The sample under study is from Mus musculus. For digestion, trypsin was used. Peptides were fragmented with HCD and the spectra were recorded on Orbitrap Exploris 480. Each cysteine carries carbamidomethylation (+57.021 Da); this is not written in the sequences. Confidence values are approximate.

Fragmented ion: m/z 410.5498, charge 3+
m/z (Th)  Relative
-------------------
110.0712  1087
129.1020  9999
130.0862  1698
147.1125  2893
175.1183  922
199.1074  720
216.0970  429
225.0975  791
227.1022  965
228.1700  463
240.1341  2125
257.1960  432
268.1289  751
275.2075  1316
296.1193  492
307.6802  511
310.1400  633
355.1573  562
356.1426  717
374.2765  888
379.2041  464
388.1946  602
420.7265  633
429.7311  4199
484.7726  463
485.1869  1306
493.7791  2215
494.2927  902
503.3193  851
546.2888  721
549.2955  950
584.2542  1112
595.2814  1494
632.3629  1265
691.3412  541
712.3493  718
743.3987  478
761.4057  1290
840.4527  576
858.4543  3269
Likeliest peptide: NEKPEEEVKK, near certain
Modified residues: none
Theoretical neutral mass: 1228.6299 Da
Precursor mass error: -1.9 ppm
Matched intensity: 78%
Bonds covered: 8 of 9
Protein: Spliceosome-associated protein CWC27 homolog (Cwc27, Q3TKY6)
Position in protein: 184-193
Neutral mass: 1228.628 Da
Residues the ladder does not order: N1-E2
Identified fragments: {"129.1020": "y_1-H2O", "130.0862": "y_1-NH3", "147.1125": "y_1", "199.1074": "PE-CO internal", "216.0970": "a_2", "227.1022": "PE internal", "228.1700": "VK internal", "257.1960": "y_2-H2O", "275.2075": "y_2", "307.6802": "y_5-H2O(2+)", "355.1573": "b_3-NH3", "356.1426": "PEE internal", "374.2765": "y_3", "420.7265": "y_7-H2O(2+)", "429.7311": "y_7(2+)", "484.7726": "y_8-H2O(2+)", "485.1869": "PEEE internal", "493.7791": "y_8(2+)", "503.3193": "y_4", "549.2955": "y_9-H2O(2+)", "584.2542": "PEEEV internal", "632.3629": "y_5", "712.3493": "PEEEVK internal", "743.3987": "y_6-H2O", "761.4057": "y_6", "840.4527": "y_7-H2O", "858.4543": "y_7"}